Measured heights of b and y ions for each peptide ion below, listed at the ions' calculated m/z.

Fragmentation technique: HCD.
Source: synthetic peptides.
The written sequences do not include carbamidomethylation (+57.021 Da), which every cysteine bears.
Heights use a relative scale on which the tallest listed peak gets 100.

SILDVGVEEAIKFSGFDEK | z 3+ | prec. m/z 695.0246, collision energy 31
147.113   11 y1
201.123   100 b2
276.155   31 y2
298.140   1 y5(2+)
314.207   10 b3
391.182   8 y3
429.234   18 b4
479.237   2 y8(2+)
528.303   3 b5
538.251   2 y4
571.298   5 y10(2+)
595.272   9 y5
635.819   6 y11(2+)
682.304   21 y6
700.341   21 y12(2+)
749.875   12 y13(2+)
778.386   86 y14(2+)
827.920   51 y15(2+)
829.373   27 y7
885.433   56 y16(2+)
941.975   91 y17(2+)
942.478   89 b9
957.468   27 y8
1070.552   13 y9
1141.589   13 y10
1270.631   9 y11
1399.674   17 y12
1498.742   1 y13
1555.764   4 y14

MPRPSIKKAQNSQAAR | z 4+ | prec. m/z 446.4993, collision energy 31
175.119   8 y1
246.156   6 y2
266.646   2 y5(2+)
317.193   28 y3
385.202   1 b3
445.252   17 y4
446.915   7 b12(3+)
487.262   4 y9(2+)
505.302   1 b9(2+)
518.966   2 y14(3+)
532.284   10 y5
551.310   100 y10(2+)
569.332   4 b10(2+)
626.353   3 b11(2+)
646.327   4 y6
669.869   3 b12(2+)
682.370   2 b6
699.894   3 y13(2+)
774.385   2 y7
845.422   4 y8

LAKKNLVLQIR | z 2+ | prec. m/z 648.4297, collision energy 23
175.119   23 y1
288.203   6 y2
313.223   17 b3
416.262   13 y3
441.318   31 b4
492.322   20 y8(2+)
529.346   27 y4
555.361   17 b5
556.369   100 y9(2+)
591.888   32 y10(2+)
628.414   30 y5
668.445   14 b6
741.498   15 y6
767.514   16 b7
855.541   78 y7
983.636   53 y8
1111.731   8 y9
1121.740   6 b10

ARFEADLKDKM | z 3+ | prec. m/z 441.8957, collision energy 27
150.058   13 y1
228.146   3 b2
252.632   4 b4(2+)
261.141   4 y4(2+)
278.153   4 y2
317.683   82 y5(2+)
345.664   2 b6(2+)
375.214   3 b3
393.180   12 y3
402.206   1 b7(2+)
410.715   6 y7(2+)
504.257   20 b4
521.275   25 y4
523.767   12 b9(2+)
548.771   1 y9(2+)
575.294   9 b5
587.814   19 b10(2+)
634.359   5 y5
690.321   100 b6
749.386   4 y6
803.405   9 b7
820.423   2 y7
931.500   4 b8
1046.526   3 b9

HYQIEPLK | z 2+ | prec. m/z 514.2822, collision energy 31
147.113   62 y1
260.197   12 y2
301.130   75 b2
336.161   18 b5(2+)
357.250   98 y3
384.687   5 b6(2+)
429.188   25 b3
486.292   10 y4
542.272   32 b4
599.376   10 y5
671.315   100 b5
727.435   30 y6
768.367   8 b6
881.452   18 b7
890.498   50 y7

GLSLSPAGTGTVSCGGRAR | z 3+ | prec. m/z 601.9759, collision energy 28
171.113   6 b2
258.145   9 b3
371.229   1 b4
458.261   4 b5
589.788   6 y12(2+)
625.307   5 y13(2+)
673.833   100 y14(2+)
717.349   63 y15(2+)
773.891   14 y16(2+)
817.407   32 y17(2+)